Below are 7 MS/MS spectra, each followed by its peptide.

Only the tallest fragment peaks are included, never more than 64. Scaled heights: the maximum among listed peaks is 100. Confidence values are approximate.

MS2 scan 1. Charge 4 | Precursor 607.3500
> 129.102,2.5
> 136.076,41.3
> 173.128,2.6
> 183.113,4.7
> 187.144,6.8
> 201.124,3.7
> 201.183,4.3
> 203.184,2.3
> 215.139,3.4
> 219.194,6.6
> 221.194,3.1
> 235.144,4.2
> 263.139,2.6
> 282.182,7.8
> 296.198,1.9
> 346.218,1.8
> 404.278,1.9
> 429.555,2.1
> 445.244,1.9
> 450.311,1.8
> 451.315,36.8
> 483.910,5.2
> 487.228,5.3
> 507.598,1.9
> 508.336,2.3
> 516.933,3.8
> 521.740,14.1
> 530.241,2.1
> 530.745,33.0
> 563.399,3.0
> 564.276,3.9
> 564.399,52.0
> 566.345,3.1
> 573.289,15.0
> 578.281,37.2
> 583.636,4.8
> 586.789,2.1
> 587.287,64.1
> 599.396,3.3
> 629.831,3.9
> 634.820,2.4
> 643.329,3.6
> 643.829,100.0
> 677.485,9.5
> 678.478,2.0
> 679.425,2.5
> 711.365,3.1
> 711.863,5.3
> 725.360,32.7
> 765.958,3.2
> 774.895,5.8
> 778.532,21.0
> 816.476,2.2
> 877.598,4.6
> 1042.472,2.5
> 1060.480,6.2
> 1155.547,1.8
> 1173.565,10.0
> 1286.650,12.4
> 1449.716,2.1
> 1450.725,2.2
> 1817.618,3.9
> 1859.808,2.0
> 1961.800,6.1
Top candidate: (+304.21)-VHSDDDSILYVVTILK(+304.21) as its M+1 isotope, probability 99%
Explained intensity: 81%
Cleavages seen: 11 of 15
Interpreted peaks: 643.829 = b9²⁺ | 587.287 = b8²⁺ | 564.399 = y2 | 136.076 = immonium Y | 578.281 = b8-H2O²⁺ | 451.315 = y1 | 530.745 = b7²⁺ | 725.360 = b10²⁺ | 778.532 = y4 | 521.740 = b7-H2O²⁺ | 1286.650 = b9 | 1173.565 = b8 | 677.485 = y3 | 187.144 = internal TI-CO | 1060.480 = b7 | 774.895 = b11²⁺ | 487.228 = b6²⁺ | 183.113 = internal SI-H2O | 877.598 = y5 | 235.144 = internal YV-CO | 201.124 = internal SI | 215.139 = internal TI | 173.128 = internal SI-CO | 263.139 = internal YV | 1042.472 = b7-H2O | 634.820 = b9-H2O²⁺ | 1450.725 = b10 M+1 | 1449.716 = b10 | 678.478 = y3 M+1 | 404.278 = b1 | 1155.547 = b8-H2O

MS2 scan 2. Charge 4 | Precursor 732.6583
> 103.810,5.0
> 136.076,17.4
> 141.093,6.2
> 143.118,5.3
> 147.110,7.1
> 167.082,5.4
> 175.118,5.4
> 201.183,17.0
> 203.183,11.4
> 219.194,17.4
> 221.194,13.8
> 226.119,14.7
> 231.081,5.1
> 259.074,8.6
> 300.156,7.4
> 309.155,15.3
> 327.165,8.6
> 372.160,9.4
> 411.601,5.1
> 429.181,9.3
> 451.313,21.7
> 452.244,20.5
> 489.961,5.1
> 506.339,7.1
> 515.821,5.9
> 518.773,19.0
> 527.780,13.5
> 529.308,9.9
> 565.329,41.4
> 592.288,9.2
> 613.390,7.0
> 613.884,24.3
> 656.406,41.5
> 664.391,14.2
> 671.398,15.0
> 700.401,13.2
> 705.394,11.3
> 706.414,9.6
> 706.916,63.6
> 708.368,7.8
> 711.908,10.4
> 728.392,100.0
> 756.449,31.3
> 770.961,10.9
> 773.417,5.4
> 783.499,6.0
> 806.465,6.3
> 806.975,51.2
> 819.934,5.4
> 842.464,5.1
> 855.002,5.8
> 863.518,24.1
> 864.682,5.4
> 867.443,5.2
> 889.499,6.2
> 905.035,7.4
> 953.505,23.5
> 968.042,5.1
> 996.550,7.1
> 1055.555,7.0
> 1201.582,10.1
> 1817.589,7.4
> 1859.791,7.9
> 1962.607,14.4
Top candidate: (+304.21)-M(+15.99)IYPQTM(+15.99)LTVADNTGAK(+304.21)K(+304.21) as its M+1 isotope, probability 99%
Explained intensity: 57%
Cleavages seen: 12 of 17
Interpreted peaks: 728.392 = b3 | 706.916 = y8²⁺ | 806.975 = y10²⁺ | 565.329 = b2 | 756.449 = y9²⁺ | 613.884 = y6²⁺ | 863.518 = y11²⁺ | 953.505 = b5 | 451.313 = y1 | 452.244 = b1 | 136.076 = immonium Y | 309.155 = internal PQT-H2O | 671.398 = y7²⁺ | 226.119 = internal PQ | 664.391 = b3-CH4SO | 700.401 = a3 | 1201.582 = b7 | 327.165 = internal PQT | 506.339 = y4²⁺ | 889.499 = b5-CH4SO | 855.002 = y11-NH3²⁺

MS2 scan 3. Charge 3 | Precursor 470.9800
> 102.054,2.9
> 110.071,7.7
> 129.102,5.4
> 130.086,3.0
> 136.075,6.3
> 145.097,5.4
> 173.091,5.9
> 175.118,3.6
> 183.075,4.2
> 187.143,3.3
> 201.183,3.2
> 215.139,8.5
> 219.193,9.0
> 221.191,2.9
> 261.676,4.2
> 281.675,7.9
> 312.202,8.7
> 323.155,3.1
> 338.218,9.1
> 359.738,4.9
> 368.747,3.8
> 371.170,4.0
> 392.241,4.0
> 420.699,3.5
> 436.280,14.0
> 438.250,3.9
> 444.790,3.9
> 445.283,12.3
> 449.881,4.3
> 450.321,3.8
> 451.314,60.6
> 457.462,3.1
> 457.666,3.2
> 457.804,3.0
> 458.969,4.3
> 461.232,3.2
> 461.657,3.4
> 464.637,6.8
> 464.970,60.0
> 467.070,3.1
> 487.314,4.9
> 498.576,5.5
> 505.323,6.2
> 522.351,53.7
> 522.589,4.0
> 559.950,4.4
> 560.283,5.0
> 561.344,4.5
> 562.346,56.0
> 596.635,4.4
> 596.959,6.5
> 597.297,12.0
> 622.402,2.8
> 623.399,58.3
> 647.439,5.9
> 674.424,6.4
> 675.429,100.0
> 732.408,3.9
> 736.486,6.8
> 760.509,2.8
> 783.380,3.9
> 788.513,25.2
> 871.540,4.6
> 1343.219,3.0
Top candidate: (+304.21)-SLGLLTAK(+304.21), probability 90%
Explained intensity: 72%
Cleavages seen: 7 of 7
Interpreted peaks: 675.429 = b4 | 451.314 = y1 | 464.970 = parent-H2O³⁺ | 623.399 = y3 | 562.346 = b3 | 522.351 = y2 | 788.513 = b5 | 445.283 = y6-NH3²⁺ | 312.202 = y3²⁺ | 215.139 = internal LT | 736.486 = y4 | 505.323 = b2 | 173.091 = internal TA | 647.439 = a4 | 145.097 = internal TA-CO | 359.738 = y4-H2O²⁺ | 487.314 = b2-H2O | 871.540 = b6-H2O | 261.676 = y2²⁺ | 392.241 = b1 | 444.790 = y6-H2O²⁺ | 368.747 = y4²⁺ | 187.143 = internal LT-CO | 760.509 = a5

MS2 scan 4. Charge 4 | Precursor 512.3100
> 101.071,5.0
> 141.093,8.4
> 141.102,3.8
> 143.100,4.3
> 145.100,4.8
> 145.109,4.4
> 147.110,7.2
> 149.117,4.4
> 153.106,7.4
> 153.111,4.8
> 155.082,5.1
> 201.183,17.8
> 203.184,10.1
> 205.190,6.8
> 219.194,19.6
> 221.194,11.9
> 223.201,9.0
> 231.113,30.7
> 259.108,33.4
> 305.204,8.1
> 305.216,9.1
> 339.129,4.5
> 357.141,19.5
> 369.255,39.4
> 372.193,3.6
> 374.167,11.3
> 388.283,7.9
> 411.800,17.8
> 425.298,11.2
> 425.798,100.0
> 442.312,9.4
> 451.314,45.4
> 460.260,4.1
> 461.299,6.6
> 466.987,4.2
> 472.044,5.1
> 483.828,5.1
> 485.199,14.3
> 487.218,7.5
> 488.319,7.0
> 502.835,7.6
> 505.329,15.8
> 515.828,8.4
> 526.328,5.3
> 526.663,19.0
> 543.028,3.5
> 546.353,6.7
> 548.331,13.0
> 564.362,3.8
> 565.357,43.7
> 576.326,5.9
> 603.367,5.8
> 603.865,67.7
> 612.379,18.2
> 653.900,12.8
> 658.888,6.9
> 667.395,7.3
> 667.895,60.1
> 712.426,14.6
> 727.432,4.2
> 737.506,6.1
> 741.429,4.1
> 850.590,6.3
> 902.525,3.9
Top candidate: (+304.21)-K(+304.21)LPGSDQFNK(+304.21), probability 99%
Explained intensity: 53%
Cleavages seen: 8 of 9
Interpreted peaks: 425.798 = b2²⁺ | 603.865 = b6²⁺ | 667.895 = b7²⁺ | 451.314 = y1 | 565.357 = y2 | 369.255 = b1²⁺ | 357.141 = internal PGSD | 712.426 = y3 | 485.199 = internal PGSDQ | 548.331 = y2-NH3 | 305.216 = tag ion | 502.835 = b4²⁺ | 658.888 = b7-H2O²⁺ | 546.353 = b5²⁺ | 850.590 = b2 | 737.506 = b1 | 155.082 = internal PG | 101.071 = immonium Q | 741.429 = b8²⁺

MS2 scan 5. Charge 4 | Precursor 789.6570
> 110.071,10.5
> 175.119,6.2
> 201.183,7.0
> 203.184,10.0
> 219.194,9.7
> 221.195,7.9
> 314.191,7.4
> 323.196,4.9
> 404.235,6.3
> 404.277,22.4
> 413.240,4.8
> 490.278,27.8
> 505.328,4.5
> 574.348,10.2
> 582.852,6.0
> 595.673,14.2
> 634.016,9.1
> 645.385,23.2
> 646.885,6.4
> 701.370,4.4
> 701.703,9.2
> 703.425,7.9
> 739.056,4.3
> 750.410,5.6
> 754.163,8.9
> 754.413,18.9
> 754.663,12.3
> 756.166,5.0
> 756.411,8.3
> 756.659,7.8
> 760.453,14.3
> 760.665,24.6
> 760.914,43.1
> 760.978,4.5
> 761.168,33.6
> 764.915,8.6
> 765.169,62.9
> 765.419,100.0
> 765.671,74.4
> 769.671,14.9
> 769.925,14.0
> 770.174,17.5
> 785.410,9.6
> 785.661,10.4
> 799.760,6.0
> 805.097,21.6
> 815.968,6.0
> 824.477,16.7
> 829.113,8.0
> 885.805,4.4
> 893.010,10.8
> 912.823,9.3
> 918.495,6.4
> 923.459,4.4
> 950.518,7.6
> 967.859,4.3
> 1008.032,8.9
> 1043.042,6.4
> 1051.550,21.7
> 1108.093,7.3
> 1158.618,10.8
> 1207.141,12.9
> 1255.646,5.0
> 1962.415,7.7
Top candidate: (+304.21)-VTS(+79.97)APTLSDDHQNLQELK(+304.21)PFAR, probability 95%
Explained intensity: 63%
Cleavages seen: 16 of 21
Interpreted peaks: 765.419 = parent-H3PO4⁴⁺ M+1 | 765.671 = parent-H3PO4⁴⁺ M+2 | 765.169 = parent-H3PO4⁴⁺ | 490.278 = y4 | 645.385 = b4-H3PO4 | 404.277 = b1 | 1051.550 = y15²⁺ | 805.097 = y18³⁺ | 824.477 = y11²⁺ | 760.453 = y10²⁺ | 595.673 = y12³⁺ | 1207.141 = y18²⁺ | 893.010 = y12²⁺ | 1158.618 = y17²⁺ | 110.071 = immonium H | 785.661 = parent-NH3⁴⁺ M+1 | 574.348 = b3-H3PO4 | 785.410 = parent-NH3⁴⁺ | 701.703 = y15³⁺ M+1 | 634.016 = y13³⁺ | 1008.032 = y14²⁺ | 703.425 = y9²⁺ | 950.518 = y13²⁺ | 1108.093 = y16²⁺ | 646.885 = y8²⁺ | 1043.042 = y15-NH3²⁺ | 175.119 = y1 | 582.852 = y7²⁺ | 815.968 = y11-NH3²⁺ | 505.328 = b2 | 701.370 = y15³⁺ | 923.459 = b6-H2O | 739.056 = y16³⁺

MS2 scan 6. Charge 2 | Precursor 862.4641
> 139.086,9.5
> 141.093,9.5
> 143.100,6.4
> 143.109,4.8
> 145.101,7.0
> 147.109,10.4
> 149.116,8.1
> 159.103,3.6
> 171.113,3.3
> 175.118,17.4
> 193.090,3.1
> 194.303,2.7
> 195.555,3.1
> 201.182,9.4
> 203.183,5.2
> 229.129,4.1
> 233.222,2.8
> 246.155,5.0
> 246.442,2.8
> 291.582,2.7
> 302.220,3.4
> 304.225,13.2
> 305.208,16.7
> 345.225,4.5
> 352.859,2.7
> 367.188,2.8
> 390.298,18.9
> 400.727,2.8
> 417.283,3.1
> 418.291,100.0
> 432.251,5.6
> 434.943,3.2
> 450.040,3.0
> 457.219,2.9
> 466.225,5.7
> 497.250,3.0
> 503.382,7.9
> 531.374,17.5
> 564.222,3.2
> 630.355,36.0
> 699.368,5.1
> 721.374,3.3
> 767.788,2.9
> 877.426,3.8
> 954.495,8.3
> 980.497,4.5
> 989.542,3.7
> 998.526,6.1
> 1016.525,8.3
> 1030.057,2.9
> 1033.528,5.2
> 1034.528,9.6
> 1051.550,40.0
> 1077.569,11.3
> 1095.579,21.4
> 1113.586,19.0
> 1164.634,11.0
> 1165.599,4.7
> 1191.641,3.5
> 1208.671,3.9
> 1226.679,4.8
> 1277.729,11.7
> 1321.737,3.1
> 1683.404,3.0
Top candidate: (+304.21)-LLPPTTS(+79.97)PTSVAR, probability 90%
Explained intensity: 48%
Cleavages seen: 8 of 12
Interpreted peaks: 418.291 = b1 | 630.355 = y6 | 1095.579 = y11-H3PO4 | 390.298 = a1 | 531.374 = b2 | 175.118 = y1 | 305.208 = tag ion | 503.382 = a2 | 998.526 = y10-H3PO4 | 432.251 = y4 | 699.368 = y7-H3PO4 | 246.155 = y2 | 345.225 = y3 | 229.129 = y2-NH3 | 1208.671 = y12-H3PO4 | 1191.641 = b8 | 171.113 = internal VA | 400.727 = y8-H3PO4²⁺

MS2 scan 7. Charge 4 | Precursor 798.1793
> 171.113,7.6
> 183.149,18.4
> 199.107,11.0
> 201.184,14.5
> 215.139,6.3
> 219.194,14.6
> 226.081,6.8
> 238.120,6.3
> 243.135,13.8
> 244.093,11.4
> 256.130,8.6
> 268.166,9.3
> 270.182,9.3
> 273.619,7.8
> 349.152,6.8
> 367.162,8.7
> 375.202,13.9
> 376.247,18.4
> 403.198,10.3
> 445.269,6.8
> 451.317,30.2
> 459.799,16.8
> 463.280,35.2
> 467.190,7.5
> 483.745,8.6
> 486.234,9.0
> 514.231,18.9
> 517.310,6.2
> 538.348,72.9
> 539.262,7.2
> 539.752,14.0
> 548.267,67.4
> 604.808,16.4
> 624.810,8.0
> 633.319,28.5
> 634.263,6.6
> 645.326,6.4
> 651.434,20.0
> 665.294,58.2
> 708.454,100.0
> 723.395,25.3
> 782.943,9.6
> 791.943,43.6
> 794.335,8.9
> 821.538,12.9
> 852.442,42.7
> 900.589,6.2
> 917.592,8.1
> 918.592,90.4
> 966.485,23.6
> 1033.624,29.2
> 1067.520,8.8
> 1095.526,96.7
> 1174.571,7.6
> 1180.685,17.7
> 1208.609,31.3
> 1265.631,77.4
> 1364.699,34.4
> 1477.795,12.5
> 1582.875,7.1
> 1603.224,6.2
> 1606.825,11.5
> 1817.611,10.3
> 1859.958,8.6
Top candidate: (+304.21)-ASPYENELGVIEPTGFFDPLGLSK(+304.21) as its M+1 isotope, probability 99%
Explained intensity: 76%
Cleavages seen: 19 of 23
Interpreted peaks: 708.454 = y4 | 1095.526 = b7 | 918.592 = y6 | 1265.631 = b9 | 538.348 = y2 | 665.294 = internal PTGFFD | 791.943 = y12²⁺ | 852.442 = b5 | 463.280 = b2 | 1364.699 = b10 | 1208.609 = b8 | 451.317 = y1 | 1033.624 = y7 | 723.395 = b4 | 966.485 = b6 | 651.434 = y3 | 376.247 = b1 | 1180.685 = y8 | 459.799 = y6²⁺ | 243.135 = internal EL | 821.538 = y5 | 1477.795 = b11 | 1606.825 = b12 | 244.093 = internal EN | 199.107 = internal PT | 403.198 = internal PTGF | 782.943 = y12-H2O²⁺ | 268.166 = internal PLG | 270.182 = internal LGV | 1067.520 = a7 | 256.130 = internal PTG | 171.113 = internal LG | 467.190 = internal GFFD | 1582.875 = y12 | 226.081 = internal EN-H2O | 445.269 = b2-H2O | 215.139 = internal EL-CO | 238.120 = internal PTG-H2O | 900.589 = y6-H2O | 517.310 = y7²⁺

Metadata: Sample source (organism): Phaeodactylum tricornutum. Measurements were performed with LTQ Orbitrap Velos as the instrument.